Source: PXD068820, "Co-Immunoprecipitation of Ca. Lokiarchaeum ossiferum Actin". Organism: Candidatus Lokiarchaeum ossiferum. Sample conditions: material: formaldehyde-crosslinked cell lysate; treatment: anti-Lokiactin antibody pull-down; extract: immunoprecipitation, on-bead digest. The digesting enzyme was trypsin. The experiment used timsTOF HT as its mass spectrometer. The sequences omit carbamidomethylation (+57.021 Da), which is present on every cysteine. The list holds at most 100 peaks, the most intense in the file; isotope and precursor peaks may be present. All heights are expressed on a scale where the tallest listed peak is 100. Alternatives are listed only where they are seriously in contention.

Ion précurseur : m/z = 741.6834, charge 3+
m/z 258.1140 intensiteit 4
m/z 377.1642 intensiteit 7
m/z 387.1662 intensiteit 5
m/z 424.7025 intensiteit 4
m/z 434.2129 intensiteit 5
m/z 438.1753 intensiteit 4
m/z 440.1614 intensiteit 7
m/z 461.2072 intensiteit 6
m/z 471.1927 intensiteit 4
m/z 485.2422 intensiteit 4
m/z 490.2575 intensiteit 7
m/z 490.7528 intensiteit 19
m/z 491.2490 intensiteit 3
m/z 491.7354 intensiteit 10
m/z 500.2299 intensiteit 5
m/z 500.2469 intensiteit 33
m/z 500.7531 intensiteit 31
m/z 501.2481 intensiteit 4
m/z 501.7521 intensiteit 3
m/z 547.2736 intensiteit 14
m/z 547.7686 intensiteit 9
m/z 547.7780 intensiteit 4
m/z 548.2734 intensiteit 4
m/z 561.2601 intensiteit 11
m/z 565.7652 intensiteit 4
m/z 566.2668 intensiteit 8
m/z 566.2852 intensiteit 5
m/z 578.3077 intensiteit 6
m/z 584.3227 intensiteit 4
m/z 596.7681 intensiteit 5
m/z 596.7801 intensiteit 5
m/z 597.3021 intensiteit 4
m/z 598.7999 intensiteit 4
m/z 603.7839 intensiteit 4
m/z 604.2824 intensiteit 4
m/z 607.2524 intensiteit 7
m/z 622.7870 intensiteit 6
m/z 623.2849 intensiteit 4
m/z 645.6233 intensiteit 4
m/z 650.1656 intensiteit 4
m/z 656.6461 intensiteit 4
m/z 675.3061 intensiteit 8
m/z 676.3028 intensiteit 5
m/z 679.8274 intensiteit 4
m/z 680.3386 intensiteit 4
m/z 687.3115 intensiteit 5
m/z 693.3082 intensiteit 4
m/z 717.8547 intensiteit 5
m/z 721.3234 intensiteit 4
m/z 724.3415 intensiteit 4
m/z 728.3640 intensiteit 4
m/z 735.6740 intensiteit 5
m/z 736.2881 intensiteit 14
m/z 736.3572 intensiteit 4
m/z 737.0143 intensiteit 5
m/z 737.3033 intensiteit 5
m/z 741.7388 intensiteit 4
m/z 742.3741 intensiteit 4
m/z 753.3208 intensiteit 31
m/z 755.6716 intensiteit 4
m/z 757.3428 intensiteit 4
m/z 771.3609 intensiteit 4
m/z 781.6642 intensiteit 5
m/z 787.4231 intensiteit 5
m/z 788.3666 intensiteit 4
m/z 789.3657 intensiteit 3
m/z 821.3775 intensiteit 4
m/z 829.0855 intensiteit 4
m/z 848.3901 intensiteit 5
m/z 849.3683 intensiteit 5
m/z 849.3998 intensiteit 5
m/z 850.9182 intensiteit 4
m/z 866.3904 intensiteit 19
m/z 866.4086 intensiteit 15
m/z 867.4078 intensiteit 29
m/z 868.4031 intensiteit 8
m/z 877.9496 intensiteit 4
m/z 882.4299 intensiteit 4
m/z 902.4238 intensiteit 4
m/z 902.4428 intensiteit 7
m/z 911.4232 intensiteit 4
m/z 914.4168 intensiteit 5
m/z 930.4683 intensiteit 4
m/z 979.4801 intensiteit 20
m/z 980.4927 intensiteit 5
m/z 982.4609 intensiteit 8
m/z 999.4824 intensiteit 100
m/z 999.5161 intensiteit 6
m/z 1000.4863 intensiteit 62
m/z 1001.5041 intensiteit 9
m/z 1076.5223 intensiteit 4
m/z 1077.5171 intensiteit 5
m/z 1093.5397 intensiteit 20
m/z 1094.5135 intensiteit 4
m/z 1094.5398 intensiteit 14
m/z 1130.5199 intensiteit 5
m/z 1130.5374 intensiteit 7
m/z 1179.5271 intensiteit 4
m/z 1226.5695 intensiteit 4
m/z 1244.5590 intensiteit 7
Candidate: QNAFYEILNMPNLNEEQR
Certainty: 0.99
Elemental formula: C96H147N27O32S
Theoretical neutral mass: 2222.0426 Da
Matched intensity: 53%
Bonds covered: 9 of 17
Protein match: Immunoglobulin G-binding protein A (spa, P38507)
Residues whose order the peaks leave open: Q1-F4, Y5-E6, N12-L13, E15-R18
What each peak is: 561.2601 -> y4 | 675.3061 -> y5 | 902.4238 -> y7 | 999.4824 -> y8 | 500.2469 -> y8^2 | 1130.5199 -> y9 | 565.7652 -> y9^2 | 1244.5590 -> y10 | 622.7870 -> y10^2 | 461.2072 -> b4 | 753.3208 -> b6 | 866.4086 -> b7 | 979.4801 -> b8 | 1093.5397 -> b9 | 771.3609 -> y6-NH3 | 982.4609 -> y8-NH3 | 491.7354 -> y8-NH3^2 | 1226.5695 -> y10-H2O | 607.2524 -> b5-NH3 | 736.2881 -> b6-NH3 | 848.3901 -> b7-H2O | 849.3683 -> b7-NH3 | 1076.5223 -> b9-NH3 | 735.6740 -> parent-H2O^3 | 500.7531 -> y8^2 13C | 623.2849 -> y10^2 13C | 849.3998 -> b7-H2O 13C | 1000.4863 -> y8 13C | 1094.5398 -> b9 13C